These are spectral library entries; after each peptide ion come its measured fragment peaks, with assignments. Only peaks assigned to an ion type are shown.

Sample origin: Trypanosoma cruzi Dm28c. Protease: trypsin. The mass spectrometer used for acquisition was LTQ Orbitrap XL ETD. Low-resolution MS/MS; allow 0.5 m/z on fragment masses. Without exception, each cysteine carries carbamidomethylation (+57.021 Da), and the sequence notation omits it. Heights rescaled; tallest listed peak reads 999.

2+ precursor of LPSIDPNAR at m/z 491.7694
175.08 ... 38 y1
183.04 ... 39 a2
211.05 ... 61 b2
280.16 ... 44 b3-H2O
298.10 ... 72 b3
360.20 ... 43 y3
383.23 ... 38 a4
393.21 ... 46 b4-H2O
435.31 ... 999 y8(2+)
457.21 ... 478 y4
458.27 ... 141 y4 iso1
526.22 ... 155 b5
572.15 ... 287 y5
573.32 ... 94 y5 iso1
685.29 ... 136 y6
686.32 ... 43 y6 iso1
754.32 ... 63 y7-H2O
772.29 ... 290 y7
773.33 ... 95 y7 iso1
Match confidence: very strong